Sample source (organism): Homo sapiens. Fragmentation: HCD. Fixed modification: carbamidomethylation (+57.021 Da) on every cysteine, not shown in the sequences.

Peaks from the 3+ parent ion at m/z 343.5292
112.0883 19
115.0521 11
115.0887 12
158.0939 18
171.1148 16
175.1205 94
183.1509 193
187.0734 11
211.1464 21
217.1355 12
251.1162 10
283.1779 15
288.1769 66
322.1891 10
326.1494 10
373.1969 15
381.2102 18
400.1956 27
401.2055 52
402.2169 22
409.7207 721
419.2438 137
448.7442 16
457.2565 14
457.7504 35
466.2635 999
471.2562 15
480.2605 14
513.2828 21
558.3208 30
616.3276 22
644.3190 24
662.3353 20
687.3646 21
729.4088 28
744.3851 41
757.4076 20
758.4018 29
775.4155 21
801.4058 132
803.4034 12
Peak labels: 112.0883 (imm. R-NH3), 115.0521 (GG internal), 158.0939 (y1-NH3), 171.1148 (LG internal), 175.1205 (y1), 183.1509 (a2), 187.0734 (GE internal), 211.1464 (b2), 288.1769 (y4^2+), 322.1891 (y2), 381.2102 (y6^2+), 400.1956 (GGER internal), 401.2055 (y7-NH3^2+), 402.2169 (y3-NH3), 409.7207 (y7^2+), 419.2438 (y3), 457.2565 (y8-H2O^2+), 457.7504 (y8-NH3^2+), 466.2635 (y8^2+), 558.3208 (y4-NH3), 687.3646 (y5-NH3), 744.3851 (y6-NH3), 801.4058 (y7-NH3)
Leading candidate: PLGGERPFR
Match confidence: confident
PTMs: none
Protein match: LIM and calponin homology domains-containing protein 1 (LIMCH1, Q9UPQ0)
Location: 304-312
Measured neutral mass: 1027.566 Da